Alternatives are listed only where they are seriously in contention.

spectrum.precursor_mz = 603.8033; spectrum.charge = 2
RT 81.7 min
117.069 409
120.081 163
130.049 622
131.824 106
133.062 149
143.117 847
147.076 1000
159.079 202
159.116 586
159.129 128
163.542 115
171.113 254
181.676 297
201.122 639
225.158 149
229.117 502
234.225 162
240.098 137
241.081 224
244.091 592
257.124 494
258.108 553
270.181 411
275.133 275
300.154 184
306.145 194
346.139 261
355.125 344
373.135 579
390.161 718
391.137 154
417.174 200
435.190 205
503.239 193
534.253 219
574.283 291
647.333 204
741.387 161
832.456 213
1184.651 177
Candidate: GIVESFAIDQQ (0.99)
Modified residues: none
Chemical formula: C53H83N13O19
Theoretical neutral mass: 1205.5928 Da
Precursor mass error: -0.6 ppm
Matched intensity: 64%
Backbone bonds with an ion: 7 of 10
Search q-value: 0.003
Cleavage: one end was not made by the enzyme
Peak annotations:
147.076,y1
143.117,a2
390.161,y3
201.122,int VE-CO
130.049,y1-NH3
244.091,int DQ
373.135,y3-NH3
258.108,y2-NH3
229.117,int VE
257.124,y2-H2O
270.181,b3
574.283,y5
275.133,y2
171.113,b2
306.145,int SFA
503.239,y4
300.154,int AID
120.081,Imm-F

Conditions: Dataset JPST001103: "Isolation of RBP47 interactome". The sample material stems from Arabidopsis thaliana. Conditions of this sample: material: leaf; extract: anti-GFP immunoprecipitate, on-bead tryptic digest. The digesting enzyme was trypsin. Run on LTQ Orbitrap.